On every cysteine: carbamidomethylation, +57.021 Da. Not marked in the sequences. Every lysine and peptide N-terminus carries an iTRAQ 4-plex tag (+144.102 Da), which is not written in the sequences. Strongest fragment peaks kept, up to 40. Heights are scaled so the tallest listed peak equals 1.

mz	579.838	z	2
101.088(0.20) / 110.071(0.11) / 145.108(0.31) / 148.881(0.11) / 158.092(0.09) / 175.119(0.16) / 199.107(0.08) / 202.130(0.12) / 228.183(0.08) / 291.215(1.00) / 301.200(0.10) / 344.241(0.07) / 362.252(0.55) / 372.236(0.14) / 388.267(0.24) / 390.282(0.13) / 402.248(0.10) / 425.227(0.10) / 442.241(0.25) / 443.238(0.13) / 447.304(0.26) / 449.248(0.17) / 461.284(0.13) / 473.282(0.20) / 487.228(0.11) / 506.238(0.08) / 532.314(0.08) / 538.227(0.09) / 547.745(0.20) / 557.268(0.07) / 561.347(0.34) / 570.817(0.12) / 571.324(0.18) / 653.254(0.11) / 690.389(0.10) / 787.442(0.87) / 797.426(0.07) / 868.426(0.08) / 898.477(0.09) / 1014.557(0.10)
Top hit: VQPEAQAK
Confidence in the match: high, 99%
Also possible: none
Chemical formula: C45[13C]6H87N13[15N]2O15
Share of listed intensity explained: 54%
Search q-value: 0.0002
Protein match: Proteasome activator complex subunit 1 (PSME1, Q06323)
Taxon: Homo sapiens
Precursor neutral mass: 1157.661 Da
Order not shown by the fragments: V1-Q2, A5-Q6
Labelled peaks: 145.108: intact tag, 291.215: y1, 344.241: a2, 362.252: y2, 372.236: b2, 449.248: y7-H2O^2+, 473.282: y3-NH3, 561.347: y4, 571.324: p-NH3^2+, 690.389: y5, 787.442: y6, 797.426: b6, 898.477: y7-NH3

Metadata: Species of origin: Homo sapiens. The sample: material: brain vessel tissue; groups in itraq mix: control and three intracranial aneurysm subgroups (pooled). The protease here was trypsin. Instrument: LTQ Orbitrap (fragmentation by HCD).